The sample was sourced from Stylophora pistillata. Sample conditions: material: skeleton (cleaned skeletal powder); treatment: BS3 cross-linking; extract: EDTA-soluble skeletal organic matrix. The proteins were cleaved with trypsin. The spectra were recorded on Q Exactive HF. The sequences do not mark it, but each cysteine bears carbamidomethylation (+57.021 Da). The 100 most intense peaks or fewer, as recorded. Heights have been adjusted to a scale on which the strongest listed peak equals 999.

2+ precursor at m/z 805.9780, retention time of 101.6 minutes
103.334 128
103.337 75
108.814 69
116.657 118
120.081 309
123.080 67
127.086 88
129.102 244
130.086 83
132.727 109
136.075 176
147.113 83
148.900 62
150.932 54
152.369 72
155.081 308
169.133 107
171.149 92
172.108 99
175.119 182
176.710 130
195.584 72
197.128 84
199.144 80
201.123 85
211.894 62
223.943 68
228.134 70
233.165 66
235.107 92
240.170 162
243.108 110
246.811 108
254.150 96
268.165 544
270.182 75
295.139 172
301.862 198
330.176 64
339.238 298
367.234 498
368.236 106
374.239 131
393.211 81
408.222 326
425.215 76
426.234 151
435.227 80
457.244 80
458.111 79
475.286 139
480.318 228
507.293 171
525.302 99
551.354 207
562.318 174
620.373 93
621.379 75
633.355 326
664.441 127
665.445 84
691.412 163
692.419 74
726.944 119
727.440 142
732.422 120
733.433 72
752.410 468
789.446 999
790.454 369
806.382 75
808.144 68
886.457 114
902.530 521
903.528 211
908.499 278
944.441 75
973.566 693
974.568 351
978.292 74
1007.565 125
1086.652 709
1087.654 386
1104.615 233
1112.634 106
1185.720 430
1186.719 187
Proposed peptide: SAPGLVLALGVASTNLK
Match confidence: firm, 99%
PTMs: none
Theoretical neutral mass: 1609.9403 Da
Error: +0.7 ppm
Matched intensity: 63%
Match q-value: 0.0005
Protein: Sortilin-related receptor (SORL1, A0A2B4RNG0)
Species: Stylophora pistillata
Observed mass: 1609.941 Da
Order taken from the database: S1-A2, P3-L5, N15-L16
Marked peaks:
| m/z | ion |
|---|---|
| 127.086 | int(PG-CO) |
| 129.102 | y1-H2O |
| 130.086 | y1-NH3 |
| 147.113 | y1 |
| 155.081 | int(PG) |
| 228.134 | a3 |
| 268.165 | int(PGL) |
| 270.182 | int(GLV) |
| 295.139 | b4-H2O |
| 367.234 | int(PGLV) |
| 368.236 | int(PGLV) isotope |
| 374.239 | y3 |
| 408.222 | b5-H2O |
| 426.234 | b5 |
| 475.286 | y4 |
| 480.318 | int(PGLVL) |
| 507.293 | b6-H2O |
| 525.302 | b6 |
| 551.354 | int(PGLVLA) |
| 562.318 | y5 |
| 620.373 | b7-H2O |
| 621.379 | b7-H2O isotope |
| 633.355 | y6 |
| 691.412 | b8-H2O |
| 692.419 | b8-H2O isotope |
| 726.944 | y15²⁺ |
| 727.440 | y15²⁺ isotope |
| 732.422 | y7 |
| 789.446 | y8 |
| 790.454 | y8 isotope |
| 902.530 | y9 |
| 903.528 | y9 isotope |
| 973.566 | y10 |
| 974.568 | y10 isotope |
| 1086.652 | y11 |
| 1087.654 | y11 isotope |
| 1185.720 | y12 |
| 1186.719 | y12 isotope |